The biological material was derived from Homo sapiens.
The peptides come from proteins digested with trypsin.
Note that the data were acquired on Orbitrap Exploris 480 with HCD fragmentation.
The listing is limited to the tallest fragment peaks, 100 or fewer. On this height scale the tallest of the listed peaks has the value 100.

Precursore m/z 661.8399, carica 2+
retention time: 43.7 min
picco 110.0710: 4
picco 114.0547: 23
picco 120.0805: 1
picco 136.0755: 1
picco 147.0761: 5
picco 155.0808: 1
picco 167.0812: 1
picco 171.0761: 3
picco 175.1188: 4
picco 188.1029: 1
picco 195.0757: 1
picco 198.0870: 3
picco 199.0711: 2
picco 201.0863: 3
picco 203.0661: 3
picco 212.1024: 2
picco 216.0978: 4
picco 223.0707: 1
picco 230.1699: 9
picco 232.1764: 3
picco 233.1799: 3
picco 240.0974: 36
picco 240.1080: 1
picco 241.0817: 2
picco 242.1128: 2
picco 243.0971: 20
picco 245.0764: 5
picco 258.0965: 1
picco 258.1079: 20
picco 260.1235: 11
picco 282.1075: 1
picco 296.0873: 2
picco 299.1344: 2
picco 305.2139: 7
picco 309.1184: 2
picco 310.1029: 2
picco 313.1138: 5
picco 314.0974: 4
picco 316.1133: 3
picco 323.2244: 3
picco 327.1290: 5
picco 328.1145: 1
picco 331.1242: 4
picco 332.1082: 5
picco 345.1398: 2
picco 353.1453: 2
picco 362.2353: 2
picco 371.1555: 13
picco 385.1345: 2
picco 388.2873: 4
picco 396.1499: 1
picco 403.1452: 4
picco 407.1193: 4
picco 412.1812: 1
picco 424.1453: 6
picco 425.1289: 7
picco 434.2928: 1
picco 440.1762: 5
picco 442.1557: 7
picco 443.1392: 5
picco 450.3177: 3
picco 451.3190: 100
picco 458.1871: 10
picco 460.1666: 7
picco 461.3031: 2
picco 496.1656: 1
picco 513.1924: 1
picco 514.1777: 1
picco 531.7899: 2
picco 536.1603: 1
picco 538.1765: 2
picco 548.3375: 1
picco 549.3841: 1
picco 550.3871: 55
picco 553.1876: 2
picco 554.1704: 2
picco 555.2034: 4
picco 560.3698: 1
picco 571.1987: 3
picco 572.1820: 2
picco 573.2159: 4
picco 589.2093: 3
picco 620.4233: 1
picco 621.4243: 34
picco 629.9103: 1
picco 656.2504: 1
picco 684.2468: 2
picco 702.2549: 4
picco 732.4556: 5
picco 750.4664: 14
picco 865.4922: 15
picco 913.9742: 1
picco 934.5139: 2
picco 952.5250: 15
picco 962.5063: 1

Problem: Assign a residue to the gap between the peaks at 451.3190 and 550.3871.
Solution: The spacing comes out at 99.0681. That corresponds to valine (V), residue mass 99.0684.

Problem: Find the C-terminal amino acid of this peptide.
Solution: Lysine, i.e. K.

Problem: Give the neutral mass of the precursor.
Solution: Result 1321.665 Da; calc: (m/z − 1.00728) × 2.

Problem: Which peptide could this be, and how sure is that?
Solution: [Acetyl]-AEQSDEAVK[TMTpro]
Probability correct: 0.99
Competing matches: none in contention

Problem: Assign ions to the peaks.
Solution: 114.0547 -> b1, 188.1029 -> int. QS-CO, 198.0870 -> int. QS-H2O, 201.0863 -> int. EA, 203.0661 -> int. SD, 216.0978 -> int. QS, 240.0974 -> int. EQ-H2O, 243.0971 -> b2, 245.0764 -> int. DE, 258.1079 -> int. EQ, 305.2139 -> intact tag, 313.1138 -> int. QSD-H2O, 314.0974 -> int. SDE-H2O, 316.1133 -> int. DEA, 327.1290 -> int. EQS-H2O, 331.1242 -> int. QSD, 332.1082 -> int. SDE, 345.1398 -> int. EQS, 353.1453 -> b3-H2O, 371.1555 -> b3, 403.1452 -> int. SDEA, 434.2928 -> y1-NH3, 440.1762 -> b4-H2O, 451.3190 -> y1, 458.1871 -> b4, 460.1666 -> int. EQSD, 531.7899 -> y7-H2O++, 550.3871 -> y2, 555.2034 -> b5-H2O, 573.2159 -> b5, 621.4243 -> y3, 684.2468 -> b6-H2O, 702.2549 -> b6, 732.4556 -> y4-H2O, 750.4664 -> y4, 865.4922 -> y5, 934.5139 -> y6-H2O, 952.5250 -> y6

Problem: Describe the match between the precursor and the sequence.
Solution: Calculation gives m/z 661.8416, hence an error of -2.5 ppm.

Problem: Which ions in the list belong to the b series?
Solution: b1, b2, b3, b4, b5 and b6.

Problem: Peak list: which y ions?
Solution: y1, y2, y3, y4, y5 and y6.